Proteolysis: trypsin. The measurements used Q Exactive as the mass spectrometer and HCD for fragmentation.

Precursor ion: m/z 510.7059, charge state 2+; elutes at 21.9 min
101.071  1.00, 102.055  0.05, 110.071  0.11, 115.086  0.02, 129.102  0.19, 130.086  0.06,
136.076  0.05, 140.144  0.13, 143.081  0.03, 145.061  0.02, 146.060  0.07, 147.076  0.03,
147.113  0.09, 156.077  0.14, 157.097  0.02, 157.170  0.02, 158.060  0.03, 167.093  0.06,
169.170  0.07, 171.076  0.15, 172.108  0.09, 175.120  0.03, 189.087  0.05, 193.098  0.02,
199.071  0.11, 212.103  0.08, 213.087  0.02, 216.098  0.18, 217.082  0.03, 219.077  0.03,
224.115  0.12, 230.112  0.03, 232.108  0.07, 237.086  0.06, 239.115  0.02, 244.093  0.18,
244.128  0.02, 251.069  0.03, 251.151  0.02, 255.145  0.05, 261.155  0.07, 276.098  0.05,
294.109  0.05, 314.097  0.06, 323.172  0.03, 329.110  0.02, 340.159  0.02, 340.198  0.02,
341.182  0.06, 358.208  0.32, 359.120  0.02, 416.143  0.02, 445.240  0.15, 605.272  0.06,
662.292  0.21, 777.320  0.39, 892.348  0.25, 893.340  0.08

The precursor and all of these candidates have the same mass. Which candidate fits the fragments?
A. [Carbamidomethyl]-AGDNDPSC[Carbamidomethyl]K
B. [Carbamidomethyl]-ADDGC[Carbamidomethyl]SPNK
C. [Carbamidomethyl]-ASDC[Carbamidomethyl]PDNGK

Option: B; peptide: [Carbamidomethyl]-ADDGC[Carbamidomethyl]SPNK.

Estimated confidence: very likely
Interpreted peaks: y1 = 147.11; y2 = 261.16; y3 = 358.21; y4 = 445.24; y5 = 605.27; y6 = 662.29; y7 = 777.32; y8 = 892.35; b2 = 244.09; b3 = 359.12; b4 = 416.14; y1-18 = 129.10; y1-17 = 130.09; y2-17 = 244.13; y3-18 = 340.20; y3-17 = 341.18; a1 = 101.07; a2 = 216.10; internal-PN = 212.10